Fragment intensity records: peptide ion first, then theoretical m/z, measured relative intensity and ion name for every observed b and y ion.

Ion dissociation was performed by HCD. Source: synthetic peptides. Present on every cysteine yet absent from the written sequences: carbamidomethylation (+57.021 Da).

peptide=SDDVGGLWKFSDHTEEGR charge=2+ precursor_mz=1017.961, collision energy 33
175.12 -> 185 [y1]
203.07 -> 93 [b2]
232.14 -> 278 [y2]
318.09 -> 500 [b3]
361.18 -> 204 [y3]
417.16 -> 37 [b4]
474.18 -> 37 [b5]
490.23 -> 111 [y4]
531.20 -> 167 [b6]
539.23 -> 37 [y9++]
591.27 -> 185 [y5]
603.28 -> 111 [y10++]
644.29 -> 148 [b7]
696.32 -> 222 [y11++]
728.33 -> 1000 [y6]
752.86 -> 56 [y12++]
781.37 -> 111 [y13++]
809.88 -> 241 [y14++]
830.37 -> 74 [b8]
843.36 -> 185 [y7]
859.42 -> 370 [y15++]
902.39 -> 37 [b16++]
916.93 -> 204 [y16++]
930.39 -> 500 [y8]
974.45 -> 93 [y17++]
1077.46 -> 926 [y9]
1105.53 -> 93 [b10]
1192.56 -> 37 [b11]
1205.55 -> 685 [y10]
1307.59 -> 111 [b12]
1391.63 -> 537 [y11]
1444.65 -> 37 [b13]
1504.72 -> 56 [y12]
1561.74 -> 74 [y13]
1618.76 -> 222 [y14]

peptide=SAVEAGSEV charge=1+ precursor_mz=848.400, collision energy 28
159.08 -> 180 [b2]
247.13 -> 170 [y2]
258.14 -> 710 [b3]
334.16 -> 170 [y3]
387.19 -> 1000 [b4]
391.18 -> 130 [y4]
458.22 -> 950 [b5]
462.22 -> 990 [y5]
515.25 -> 670 [b6]
591.26 -> 560 [y6]
602.28 -> 650 [b7]
690.33 -> 230 [y7]
731.32 -> 510 [b8]

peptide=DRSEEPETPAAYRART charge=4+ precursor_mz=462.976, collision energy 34
120.07 -> 90 [y1]
272.14 -> 70 [b2]
302.50 -> 130 [y8+++]
309.13 -> 10 [b5++]
347.20 -> 20 [y3]
357.66 -> 40 [b6++]
359.17 -> 50 [b3]
369.21 -> 30 [y6++]
404.72 -> 110 [y7++]
411.55 -> 190 [y11+++]
453.25 -> 1000 [y8++]
472.70 -> 10 [b8++]
488.21 -> 380 [b4]
503.78 -> 510 [y9++]
568.30 -> 250 [y10++]
616.82 -> 240 [y11++]
617.25 -> 360 [b5]
843.35 -> 50 [b7]

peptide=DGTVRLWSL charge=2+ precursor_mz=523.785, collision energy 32
132.10 -> 730 [y1]
173.06 -> 120 [b2]
219.13 -> 1000 [y2]
274.10 -> 140 [b3]
405.21 -> 50 [y3]
414.72 -> 40 [b7++]
458.24 -> 90 [b8++]
529.27 -> 340 [b5]
642.36 -> 410 [b6]
674.40 -> 490 [y5]
773.47 -> 610 [y6]
828.44 -> 730 [b7]
874.51 -> 240 [y7]
915.47 -> 450 [b8]
931.54 -> 30 [y8]

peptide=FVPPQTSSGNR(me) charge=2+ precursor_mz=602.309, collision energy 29
247.14 -> 20 [b2]
430.71 -> 60 [y8++]
479.24 -> 1000 [y9++]
860.42 -> 30 [y8]
957.47 -> 50 [y9]

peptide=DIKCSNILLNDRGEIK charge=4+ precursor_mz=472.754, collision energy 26
147.11 -> 70 [y1]
229.12 -> 70 [b2]
260.20 -> 150 [y2]
353.20 -> 20 [y9+++]
359.66 -> 40 [b6++]
390.90 -> 10 [y10+++]
416.22 -> 130 [y7++]
472.76 -> 1000 [y8++]
517.24 -> 20 [b4]
529.30 -> 810 [y9++]
553.97 -> 300 [y14+++]
585.85 -> 180 [y10++]
602.36 -> 30 [y5]
604.28 -> 30 [b5]
642.87 -> 20 [y11++]
717.39 -> 10 [y6]
718.32 -> 170 [b6]
766.40 -> 40 [y13++]
831.43 -> 80 [y7]
944.52 -> 20 [y8]

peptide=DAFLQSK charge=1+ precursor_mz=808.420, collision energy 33
147.11 -> 50 [y1]
187.07 -> 110 [b2]
234.14 -> 160 [y2]
334.14 -> 1000 [b3]
362.20 -> 220 [y3]
447.22 -> 240 [b4]
475.29 -> 250 [y4]
575.28 -> 30 [b5]
622.36 -> 110 [y5]
662.31 -> 30 [b6]
693.39 -> 70 [y6]

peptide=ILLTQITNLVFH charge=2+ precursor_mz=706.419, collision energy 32
156.08 -> 300 [y1]
227.18 -> 1000 [b2]
303.15 -> 430 [y2]
340.26 -> 140 [b3]
402.21 -> 190 [y3]
441.31 -> 60 [b4]
486.27 -> 20 [y8++]
515.30 -> 90 [y4]
536.79 -> 40 [y9++]
569.37 -> 90 [b5]
593.33 -> 10 [y10++]
629.34 -> 130 [y5]
682.45 -> 20 [b6]
730.39 -> 510 [y6]
843.47 -> 430 [y7]
897.54 -> 20 [b8]
971.53 -> 200 [y8]
1010.62 -> 20 [b9]
1072.58 -> 470 [y9]
1185.66 -> 280 [y10]
1298.75 -> 30 [y11]

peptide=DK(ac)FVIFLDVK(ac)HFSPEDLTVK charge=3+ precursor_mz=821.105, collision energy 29
147.11 -> 90 [y1]
246.18 -> 80 [y2]
286.14 -> 1000 [b2]
347.23 -> 90 [y3]
433.21 -> 760 [b3]
460.31 -> 120 [y4]
532.28 -> 220 [b4]
575.34 -> 50 [y5]
586.80 -> 60 [y10++]
645.36 -> 80 [b5]
671.85 -> 80 [y11++]
704.38 -> 20 [y6]
721.39 -> 100 [y12++]
778.90 -> 120 [y13++]
792.43 -> 30 [b6]
801.44 -> 160 [y7]
835.44 -> 160 [y14++]
888.47 -> 180 [y8]
908.98 -> 430 [y15++]
965.52 -> 560 [y16++]
1015.05 -> 400 [y17++]
1035.54 -> 170 [y9]
1088.59 -> 430 [y18++]
1172.59 -> 220 [y10]
1289.71 -> 20 [b10]
1342.70 -> 90 [y11]
1441.77 -> 30 [y12]
1556.80 -> 40 [y13]
1669.88 -> 20 [y14]

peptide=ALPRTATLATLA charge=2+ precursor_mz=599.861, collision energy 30
185.13 -> 270 [b2]
203.14 -> 510 [y2]
304.19 -> 70 [y3]
356.21 -> 110 [b7++]
375.22 -> 30 [y4]
412.75 -> 180 [b8++]
438.28 -> 20 [b4]
448.27 -> 200 [b9++]
498.80 -> 260 [b10++]
539.33 -> 20 [b5]
555.34 -> 20 [b11++]
610.37 -> 80 [b6]
711.41 -> 310 [b7]
824.50 -> 430 [b8]
895.54 -> 680 [b9]
996.58 -> 1000 [b10]
1014.59 -> 130 [y10]
1109.67 -> 10 [b11]